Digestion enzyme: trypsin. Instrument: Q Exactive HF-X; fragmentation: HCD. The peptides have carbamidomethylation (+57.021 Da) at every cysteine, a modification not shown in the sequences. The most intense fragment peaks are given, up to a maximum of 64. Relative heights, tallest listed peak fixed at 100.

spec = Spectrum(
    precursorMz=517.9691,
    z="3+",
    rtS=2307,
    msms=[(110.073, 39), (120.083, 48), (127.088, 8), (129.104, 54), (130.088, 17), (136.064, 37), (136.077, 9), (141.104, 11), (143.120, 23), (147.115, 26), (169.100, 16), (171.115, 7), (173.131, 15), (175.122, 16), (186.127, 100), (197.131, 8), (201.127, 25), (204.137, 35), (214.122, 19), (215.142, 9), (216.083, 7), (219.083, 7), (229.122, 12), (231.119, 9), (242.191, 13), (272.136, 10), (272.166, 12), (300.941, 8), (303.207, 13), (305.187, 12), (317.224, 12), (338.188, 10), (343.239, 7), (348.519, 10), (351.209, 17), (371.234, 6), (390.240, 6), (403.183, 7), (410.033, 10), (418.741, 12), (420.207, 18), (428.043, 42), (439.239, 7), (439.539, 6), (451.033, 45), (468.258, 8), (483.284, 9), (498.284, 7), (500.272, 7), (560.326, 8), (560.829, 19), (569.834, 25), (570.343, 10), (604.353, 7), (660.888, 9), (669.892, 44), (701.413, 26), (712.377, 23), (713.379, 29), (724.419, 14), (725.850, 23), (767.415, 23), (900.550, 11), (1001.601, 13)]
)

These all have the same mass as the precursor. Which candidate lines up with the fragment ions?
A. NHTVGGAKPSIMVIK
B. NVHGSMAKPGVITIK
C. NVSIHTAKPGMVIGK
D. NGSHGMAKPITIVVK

Option: C; peptide: NVSIHTAKPGMVIGK.

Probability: 99%
Labelled peaks: [(110.073, "H immonium"), (129.104, "y1-H2O"), (130.088, "y1-NH3"), (147.115, "y1"), (186.127, "a2"), (204.137, "y2"), (214.122, "b2"), (317.224, "y3"), (338.188, "internal SIH"), (351.209, "y7++"), (439.239, "internal SIHT"), (498.284, "internal PGMVI"), (560.829, "y11-H2O++"), (569.834, "y11++"), (604.353, "y6"), (660.888, "y13-H2O++"), (669.892, "y13++"), (701.413, "y7"), (900.550, "y9"), (1001.601, "y10")]